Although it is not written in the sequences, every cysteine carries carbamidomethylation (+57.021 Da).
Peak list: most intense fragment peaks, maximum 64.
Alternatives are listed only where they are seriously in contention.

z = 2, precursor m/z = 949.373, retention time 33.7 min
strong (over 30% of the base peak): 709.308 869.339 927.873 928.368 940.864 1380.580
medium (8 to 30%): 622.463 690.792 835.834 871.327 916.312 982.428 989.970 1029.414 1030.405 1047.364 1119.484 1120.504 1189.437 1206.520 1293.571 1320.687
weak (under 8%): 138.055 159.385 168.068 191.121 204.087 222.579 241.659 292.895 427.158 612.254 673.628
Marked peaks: 612.254 [y4+], 709.308 [y5+], 869.339 [y6+], 982.428 [y7+], 1119.484 [y8+], 1206.520 [y9+], 1293.571 [y10+], 1380.580 [y11+], 690.792 [y11++], 916.312 [b8+], 1029.414 [b9+], 1189.437 [b10+], 940.864 [parent-NH3++]
Interpretation: [+43.0058]-NACESSSHICPYCNR - 0.99
PTMs: carbamylation on the N-terminus | Formula: C73H112N26O28S3 | Calculated monoisotopic mass: 1896.7302 Da | Intensity explained: 61% | Cleavages seen: 8 of 14 | Taxon: Homo sapiens

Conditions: Sample source (organism): Homo sapiens. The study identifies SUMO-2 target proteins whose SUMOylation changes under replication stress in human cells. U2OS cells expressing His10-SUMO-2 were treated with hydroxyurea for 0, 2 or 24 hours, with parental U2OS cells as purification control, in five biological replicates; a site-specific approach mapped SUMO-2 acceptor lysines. Peptides were generated by digestion with trypsin. Spectra were acquired by HCD fragmentation.